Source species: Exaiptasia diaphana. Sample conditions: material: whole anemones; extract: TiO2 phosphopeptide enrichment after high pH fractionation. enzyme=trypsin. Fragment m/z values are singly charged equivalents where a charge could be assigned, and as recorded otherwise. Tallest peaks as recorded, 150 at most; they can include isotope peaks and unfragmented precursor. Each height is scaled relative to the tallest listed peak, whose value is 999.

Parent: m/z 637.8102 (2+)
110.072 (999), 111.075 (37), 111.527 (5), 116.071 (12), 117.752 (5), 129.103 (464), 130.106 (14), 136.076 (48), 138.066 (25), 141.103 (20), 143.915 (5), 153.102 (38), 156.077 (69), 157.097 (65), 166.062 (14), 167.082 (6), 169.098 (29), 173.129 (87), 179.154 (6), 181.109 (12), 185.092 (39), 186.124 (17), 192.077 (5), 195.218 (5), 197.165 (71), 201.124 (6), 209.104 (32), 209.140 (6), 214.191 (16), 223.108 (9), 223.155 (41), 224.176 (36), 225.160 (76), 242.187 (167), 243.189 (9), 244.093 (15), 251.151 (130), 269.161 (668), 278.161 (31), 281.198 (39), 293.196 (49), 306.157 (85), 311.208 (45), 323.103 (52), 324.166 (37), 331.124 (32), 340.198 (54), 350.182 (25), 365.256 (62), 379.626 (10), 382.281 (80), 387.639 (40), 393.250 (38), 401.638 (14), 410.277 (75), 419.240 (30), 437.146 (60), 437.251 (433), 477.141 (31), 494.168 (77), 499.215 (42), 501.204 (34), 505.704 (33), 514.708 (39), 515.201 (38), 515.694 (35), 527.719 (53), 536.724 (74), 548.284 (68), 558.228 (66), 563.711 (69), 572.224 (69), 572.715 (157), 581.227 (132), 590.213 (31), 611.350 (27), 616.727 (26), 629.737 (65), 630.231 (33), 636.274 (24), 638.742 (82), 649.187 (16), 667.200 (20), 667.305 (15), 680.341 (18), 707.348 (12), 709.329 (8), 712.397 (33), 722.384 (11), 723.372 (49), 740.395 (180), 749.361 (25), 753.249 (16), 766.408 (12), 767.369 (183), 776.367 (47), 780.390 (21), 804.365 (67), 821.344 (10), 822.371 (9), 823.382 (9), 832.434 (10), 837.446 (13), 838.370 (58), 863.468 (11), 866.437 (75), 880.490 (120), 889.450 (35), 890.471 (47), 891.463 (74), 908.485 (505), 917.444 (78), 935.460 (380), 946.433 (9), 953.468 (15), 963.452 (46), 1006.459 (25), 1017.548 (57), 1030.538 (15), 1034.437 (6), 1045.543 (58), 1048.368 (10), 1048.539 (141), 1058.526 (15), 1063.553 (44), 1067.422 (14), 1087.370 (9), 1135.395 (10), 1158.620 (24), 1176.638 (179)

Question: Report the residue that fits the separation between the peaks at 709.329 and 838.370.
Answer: gap=129.041; residue=glutamate (E); residue mass=129.043

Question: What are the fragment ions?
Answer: Imm-H (110.07); Imm-H 13C (111.08); int. PA-CO (141.10); int. PA (169.10); int. AH-CO (181.11); int. AH (209.10); a(2)+ (214.19); b(2)-H2O+ (224.18); b(2)-NH3+ (225.16); b(2)+ (242.19); b(2)+ 13C (243.19); int. NE (244.09); y(2)-H2O+ (251.15); y(2)+ (269.16); int. PAH (306.16); b(3)-H3PO4+ (311.21); int. SNE (331.12); y(3)+ (340.20); b(4)-H3PO4+ (410.28); y(4)-H2O+ (419.24); y(4)+ (437.25); y(5)-H2O+ (548.28); b(6)-H3PO4+ (611.35); y(6)+ (680.34); b(6)+ (709.33); b(7)-H3PO4+ (740.40); y(7)-H2O+ (749.36); y(7)+ (767.37); b(7)-NH3+ (821.34); b(8)-H3PO4+ (837.45); b(7)+ (838.37); y(8)+ (866.44); b(9)-H3PO4+ (908.49); y(9)-H3PO4+ (935.46); b(9)+ (1006.46); b(10)-H3PO4+ (1045.54); y(10)-H3PO4+ (1048.54)

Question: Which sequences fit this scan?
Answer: KIS[Phospho]VSNEPAHL [secure]

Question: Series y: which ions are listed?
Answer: y2, y3, y4, y6, y7 and y8.

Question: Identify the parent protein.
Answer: HP domain-containing protein (A0A913X6B7), residues 132 to 142.

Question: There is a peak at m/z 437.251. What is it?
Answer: m/z 437.251: y(4)+, the last 4 residues (PAHL), charge 1+.